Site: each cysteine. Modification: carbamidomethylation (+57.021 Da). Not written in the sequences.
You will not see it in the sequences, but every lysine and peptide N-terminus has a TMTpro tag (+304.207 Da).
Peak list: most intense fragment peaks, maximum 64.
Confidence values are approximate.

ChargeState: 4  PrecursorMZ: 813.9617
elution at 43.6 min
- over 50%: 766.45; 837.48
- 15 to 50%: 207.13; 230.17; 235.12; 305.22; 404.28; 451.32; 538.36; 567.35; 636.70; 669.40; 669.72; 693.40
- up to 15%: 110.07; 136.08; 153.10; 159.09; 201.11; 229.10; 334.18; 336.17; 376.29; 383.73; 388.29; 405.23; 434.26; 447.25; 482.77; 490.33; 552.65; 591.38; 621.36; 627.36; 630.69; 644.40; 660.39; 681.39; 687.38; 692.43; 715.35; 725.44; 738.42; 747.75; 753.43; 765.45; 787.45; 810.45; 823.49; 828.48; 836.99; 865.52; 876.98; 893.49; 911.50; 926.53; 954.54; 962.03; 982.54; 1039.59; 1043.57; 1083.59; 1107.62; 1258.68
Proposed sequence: VYWGTATTGKPHVAYFVPMSK (confident, 99%)
Mods: only the fixed ones
Precursor mass error: +5.8 ppm
Share of listed intensity explained: 76%
Bond coverage: 17 of 20
Source protein: Tyrosine--tRNA ligase, cytoplasmic (Yars1, Q91WQ3)
Location: 38-58
Species: Mus musculus
Observed mass: 3251.818 Da
Peak annotations: 110.07 imm(H), 136.08 imm(Y), 159.09 imm(W), 201.11 internal PM-CO, 207.13 internal PH-CO, 229.10 internal PM, 235.12 internal PH, 305.22 whole tag, 376.29 a1, 383.73 y4++, 404.28 b1, 405.23 internal PHVA, 451.32 y1, 490.33 internal GK, 538.36 y2, 567.35 b2, 591.38 internal TGK, 636.70 b12+++, 669.40 y3, 669.72 b13+++, 692.43 internal TTGK, 693.40 b14+++, 725.44 a3, 747.75 b15+++, 753.43 b3, 766.45 y4, 810.45 b4, 828.48 b10-H2O++, 837.48 b10++, 865.52 y5, 893.49 b5-H2O, 911.50 b5, 954.54 b12++, 982.54 b6, 1039.59 b14++, 1083.59 b7

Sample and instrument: Sample origin: Mus musculus. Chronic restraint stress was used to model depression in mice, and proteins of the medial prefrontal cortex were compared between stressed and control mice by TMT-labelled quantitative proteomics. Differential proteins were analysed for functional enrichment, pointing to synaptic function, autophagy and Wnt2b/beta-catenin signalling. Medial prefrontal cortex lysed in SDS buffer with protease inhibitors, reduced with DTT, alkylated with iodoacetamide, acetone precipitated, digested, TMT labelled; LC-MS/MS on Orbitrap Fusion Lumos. Sample details: material: medial prefrontal cortex. Cleavage enzyme: trypsin. Measurements were performed with Orbitrap Fusion Lumos as the instrument.